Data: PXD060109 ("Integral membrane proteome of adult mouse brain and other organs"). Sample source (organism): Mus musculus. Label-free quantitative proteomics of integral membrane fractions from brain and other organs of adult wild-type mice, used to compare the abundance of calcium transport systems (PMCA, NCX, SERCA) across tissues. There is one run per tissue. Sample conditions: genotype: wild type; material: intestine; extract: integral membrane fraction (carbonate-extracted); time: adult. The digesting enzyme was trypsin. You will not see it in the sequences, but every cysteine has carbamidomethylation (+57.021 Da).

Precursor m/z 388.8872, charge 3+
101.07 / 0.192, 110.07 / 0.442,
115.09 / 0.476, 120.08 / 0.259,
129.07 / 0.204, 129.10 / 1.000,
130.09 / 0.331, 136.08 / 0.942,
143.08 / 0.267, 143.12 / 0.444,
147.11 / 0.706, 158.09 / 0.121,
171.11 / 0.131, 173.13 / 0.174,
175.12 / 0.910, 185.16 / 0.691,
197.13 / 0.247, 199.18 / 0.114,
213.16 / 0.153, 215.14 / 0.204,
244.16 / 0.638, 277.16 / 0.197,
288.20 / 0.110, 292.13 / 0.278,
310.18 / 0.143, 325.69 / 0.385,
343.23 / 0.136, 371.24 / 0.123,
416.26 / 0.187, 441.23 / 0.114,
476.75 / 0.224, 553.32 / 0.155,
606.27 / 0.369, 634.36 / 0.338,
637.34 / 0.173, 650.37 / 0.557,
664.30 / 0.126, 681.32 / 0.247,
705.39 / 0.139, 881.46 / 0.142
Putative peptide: IVAGSSPHLQR, almost certain
Mods: none; Calculated monoisotopic mass: 1163.6411 Da; Bonds covered: 6 of 10; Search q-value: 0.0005; Order taken from the database: I1-V2, G4-S6, L9-Q10
Fragment assignments: {"175.12": "y1+", "416.26": "y3+", "553.32": "y4+", "277.16": "y4++", "650.37": "y5+", "325.69": "y5++", "881.46": "y8+", "441.23": "y8++", "476.75": "y9++", "213.16": "b2+", "158.09": "y1-NH3+", "185.16": "a2+", "101.07": "immonium Q", "110.07": "immonium H"}